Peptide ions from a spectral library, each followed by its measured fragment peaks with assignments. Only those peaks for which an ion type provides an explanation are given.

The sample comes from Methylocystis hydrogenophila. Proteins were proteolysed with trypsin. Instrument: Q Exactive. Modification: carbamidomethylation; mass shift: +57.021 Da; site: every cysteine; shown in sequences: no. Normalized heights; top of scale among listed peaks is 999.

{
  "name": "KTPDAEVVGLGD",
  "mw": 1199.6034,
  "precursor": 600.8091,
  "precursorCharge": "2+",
  "masses": [84.0450,84.0815,86.0971,134.0449,143.1181,171.1128,173.0559,173.0923,191.0663,201.0872,228.1350,304.1506,343.1626,361.1721,413.1682,460.2380,512.2357,611.3035,642.3052,741.3789,840.4462,879.4539,897.4681,1010.5529],
  "heights": [73,157,999,401,241,316,111,74,796,131,80,93,76,84,97,77,138,119,95,248,139,81,596,164],
  "assignment": ["immonium E-18","immonium K-17","immonium L/I","y(1)","GL-28 internal","GL internal","y(2)-18","AE-28 internal","y(2)","AE internal","GLG internal","y(3)","y(4)-18","y(4)","PDAE internal","y(5)","PDAEV internal","PDAEVV internal","b(6)","b(7)","b(8)","b(9)-18","b(9)","b(10)"]
}
Estimated probability: 99%

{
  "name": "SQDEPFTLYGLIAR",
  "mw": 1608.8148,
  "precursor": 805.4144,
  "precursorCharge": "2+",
  "masses": [120.0810,136.0758,175.1189,199.0713,216.0979,217.1338,245.0767,245.1289,246.1562,314.0981,331.1248,346.1757,359.2405,432.1719,442.1561,443.1397,460.1673,529.3455,566.8271,575.8351,692.4095,906.5410,1053.6093,1150.6620,1279.7032,1394.7333],
  "heights": [77,86,56,61,367,51,74,41,63,98,316,36,51,47,39,58,90,164,32,70,242,192,106,999,91,266],
  "assignment": ["immonium F","immonium Y","y(1)","b(2)-17","b(2)","PF-28 internal","DE internal","PF internal","y(2)","b(3)-17","b(3)","PFT internal","y(3)","a(4)","b(4)-18","b(4)-17","b(4)","y(5)","y(10)-18^2","y(10)^2","y(6)","y(8)","y(9)","y(10)","y(11)","y(12)"]
}
Estimated probability: 99%